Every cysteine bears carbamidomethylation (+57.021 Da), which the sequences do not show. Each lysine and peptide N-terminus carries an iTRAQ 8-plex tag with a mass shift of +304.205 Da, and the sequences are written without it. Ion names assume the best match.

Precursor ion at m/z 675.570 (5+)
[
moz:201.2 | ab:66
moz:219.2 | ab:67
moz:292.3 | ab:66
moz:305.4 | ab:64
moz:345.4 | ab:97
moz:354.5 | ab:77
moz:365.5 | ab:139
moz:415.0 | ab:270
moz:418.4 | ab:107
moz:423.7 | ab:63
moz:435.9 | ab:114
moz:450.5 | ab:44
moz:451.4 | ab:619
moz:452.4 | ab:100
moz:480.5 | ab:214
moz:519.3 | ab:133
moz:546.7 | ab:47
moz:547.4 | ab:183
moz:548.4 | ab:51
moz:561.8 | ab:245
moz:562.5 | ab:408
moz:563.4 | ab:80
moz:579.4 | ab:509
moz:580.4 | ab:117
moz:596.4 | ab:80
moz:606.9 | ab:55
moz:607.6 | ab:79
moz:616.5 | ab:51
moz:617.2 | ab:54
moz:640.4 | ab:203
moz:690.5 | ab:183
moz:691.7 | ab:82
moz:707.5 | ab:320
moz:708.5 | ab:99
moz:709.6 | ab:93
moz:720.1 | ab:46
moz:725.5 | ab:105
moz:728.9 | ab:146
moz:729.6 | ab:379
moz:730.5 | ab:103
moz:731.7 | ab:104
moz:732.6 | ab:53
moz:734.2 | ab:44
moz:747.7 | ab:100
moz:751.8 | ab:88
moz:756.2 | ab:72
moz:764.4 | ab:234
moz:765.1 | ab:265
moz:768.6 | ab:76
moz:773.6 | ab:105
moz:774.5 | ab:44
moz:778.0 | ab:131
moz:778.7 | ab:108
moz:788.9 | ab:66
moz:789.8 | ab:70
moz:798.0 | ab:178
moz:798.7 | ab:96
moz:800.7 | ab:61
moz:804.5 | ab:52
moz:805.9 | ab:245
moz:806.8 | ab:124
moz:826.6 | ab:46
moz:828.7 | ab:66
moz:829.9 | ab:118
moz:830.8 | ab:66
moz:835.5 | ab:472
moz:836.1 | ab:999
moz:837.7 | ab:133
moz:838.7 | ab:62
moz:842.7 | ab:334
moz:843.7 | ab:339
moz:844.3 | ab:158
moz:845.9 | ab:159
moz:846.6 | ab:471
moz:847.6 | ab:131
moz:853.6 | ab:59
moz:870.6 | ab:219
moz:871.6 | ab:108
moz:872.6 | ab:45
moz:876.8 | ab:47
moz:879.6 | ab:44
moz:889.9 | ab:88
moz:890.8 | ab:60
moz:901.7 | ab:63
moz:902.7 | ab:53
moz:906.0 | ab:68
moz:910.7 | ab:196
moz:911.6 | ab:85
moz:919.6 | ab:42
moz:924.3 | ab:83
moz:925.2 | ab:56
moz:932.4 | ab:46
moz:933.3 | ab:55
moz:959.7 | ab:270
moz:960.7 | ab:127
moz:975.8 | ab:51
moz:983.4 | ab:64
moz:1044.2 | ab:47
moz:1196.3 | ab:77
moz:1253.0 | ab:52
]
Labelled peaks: {"418.4": "b1", "435.9": "y4++", "451.4": "y1", "452.4": "y1 13C", "547.4": "b2", "548.4": "b2 13C", "579.4": "y2", "580.4": "y2 13C", "606.9": "y7++", "690.5": "y3-NH3", "691.7": "y3-NH3 13C", "707.5": "y3", "708.5": "y3 13C", "729.6": "b4-H2O", "730.5": "b4-H2O 13C", "747.7": "b4", "751.8": "y13+++", "764.4": "y10++", "778.0": "b8++", "805.9": "y14+++", "842.7": "b9++", "843.7": "y15+++", "845.9": "y11++", "846.6": "b5", "847.6": "b5 13C", "853.6": "y4-NH3", "870.6": "y4", "871.6": "y4 13C", "910.7": "y12++", "924.3": "b10++", "959.7": "b6", "960.7": "b6 13C", "1196.3": "b15++", "1253.0": "b16++"}
Rank 1: LELSVLYKEYAEDDNIYQQK [99%]
Chemical formula: C132[13C]21H241N34[15N]3O47
Theoretical neutral mass: 3372.8221 Da
Bonds covered: 15 of 19
Source protein: Ubiquitin thioesterase OTUB1 (Otub1, B2RYG6)
Measured neutral mass: 3372.814 Da
Order not fixed by the main ion series: L3-S4, A11-D13, D14-N15

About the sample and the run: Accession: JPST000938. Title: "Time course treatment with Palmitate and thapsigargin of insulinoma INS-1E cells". The biological source of the sample is Rattus rattus. Sample details: material: INS-1E insulinoma cells; strain: INS-1E. The digesting enzyme was trypsin. Instrument and fragmentation method: LTQ Orbitrap Velos, CID. MS2 resolution: low (0.5 m/z tolerance).